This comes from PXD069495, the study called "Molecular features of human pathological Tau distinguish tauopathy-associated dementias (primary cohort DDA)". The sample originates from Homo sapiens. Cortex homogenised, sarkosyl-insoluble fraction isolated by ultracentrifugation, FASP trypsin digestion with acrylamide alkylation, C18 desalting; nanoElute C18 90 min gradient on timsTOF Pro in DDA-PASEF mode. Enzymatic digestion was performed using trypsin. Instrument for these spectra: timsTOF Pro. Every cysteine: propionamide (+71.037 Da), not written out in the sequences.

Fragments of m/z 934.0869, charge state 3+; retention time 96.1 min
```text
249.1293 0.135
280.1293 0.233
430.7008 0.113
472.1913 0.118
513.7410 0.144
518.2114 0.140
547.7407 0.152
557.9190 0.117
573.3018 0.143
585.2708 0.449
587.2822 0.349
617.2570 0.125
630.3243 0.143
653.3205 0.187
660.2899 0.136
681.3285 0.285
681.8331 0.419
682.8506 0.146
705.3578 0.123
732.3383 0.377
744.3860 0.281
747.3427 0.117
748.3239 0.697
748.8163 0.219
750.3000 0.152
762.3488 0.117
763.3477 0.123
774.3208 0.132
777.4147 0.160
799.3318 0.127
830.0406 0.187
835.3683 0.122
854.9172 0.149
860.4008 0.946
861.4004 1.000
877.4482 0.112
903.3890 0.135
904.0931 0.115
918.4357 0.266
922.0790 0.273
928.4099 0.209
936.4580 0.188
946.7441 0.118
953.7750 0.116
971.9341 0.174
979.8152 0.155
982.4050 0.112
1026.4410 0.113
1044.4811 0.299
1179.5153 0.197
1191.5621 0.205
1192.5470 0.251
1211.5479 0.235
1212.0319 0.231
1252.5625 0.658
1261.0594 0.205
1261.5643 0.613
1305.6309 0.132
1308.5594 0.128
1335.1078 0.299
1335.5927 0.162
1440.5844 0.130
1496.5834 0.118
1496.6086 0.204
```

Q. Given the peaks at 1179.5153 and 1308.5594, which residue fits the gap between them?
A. The interval measures 129.0441 and matches glutamate (E), residue mass 129.0426.

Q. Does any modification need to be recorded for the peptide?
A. No.

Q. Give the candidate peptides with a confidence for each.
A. CPEALFQPSFLGMESCGIHETTFN
Confidence: 99%

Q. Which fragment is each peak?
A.
mz,ion
280.1293,y2
472.1913,b4
585.2708,b5
732.3383,b6
748.3239,y6
748.8163,y13²⁺
860.4008,b7
861.4004,y7
918.4357,y8
928.4099,parent-NH3³⁺
1026.4410,y18-NH3²⁺
1044.4811,b9
1179.5153,y10
1191.5621,b10
1252.5625,b22-NH3²⁺
1261.0594,b22²⁺
1308.5594,y11
1496.6086,y13